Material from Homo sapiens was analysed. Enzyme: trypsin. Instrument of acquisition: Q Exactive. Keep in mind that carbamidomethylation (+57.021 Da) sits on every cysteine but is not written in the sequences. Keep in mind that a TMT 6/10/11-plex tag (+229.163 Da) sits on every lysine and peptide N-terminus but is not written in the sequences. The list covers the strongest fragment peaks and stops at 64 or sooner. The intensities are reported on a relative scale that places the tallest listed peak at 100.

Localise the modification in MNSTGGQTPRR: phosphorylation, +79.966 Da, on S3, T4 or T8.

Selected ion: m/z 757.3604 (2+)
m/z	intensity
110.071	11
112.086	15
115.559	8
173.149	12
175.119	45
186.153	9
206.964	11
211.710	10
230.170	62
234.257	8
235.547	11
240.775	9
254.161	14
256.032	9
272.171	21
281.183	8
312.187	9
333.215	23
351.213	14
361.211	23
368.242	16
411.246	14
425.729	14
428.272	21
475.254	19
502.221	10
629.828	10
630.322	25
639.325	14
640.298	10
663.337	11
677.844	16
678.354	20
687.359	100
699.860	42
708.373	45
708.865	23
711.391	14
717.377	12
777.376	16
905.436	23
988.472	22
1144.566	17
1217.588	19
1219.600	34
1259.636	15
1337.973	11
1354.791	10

A fit to b4 at 663.337, b6 at 777.376 and b7 at 905.436 is obtained with T8 and not with T4. Evidence: b4 at 663.337, b6 at 777.376 and b7 at 905.436. Fits T8. Does not fit S3. The peptide is MNSTGGQT[Phospho]PRR; the site is T8.

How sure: 0.99
Peak labels: 112.086 immonium R-17 | 175.119 y1 | 230.170 intact tag | 333.215 a1 | 361.211 b1 | 411.246 y3-17 | 428.272 y3 | 475.254 b2 | 663.337 b4 | 708.373 p-98(2+) | 777.376 b6 | 905.436 b7 | 988.472 b8-98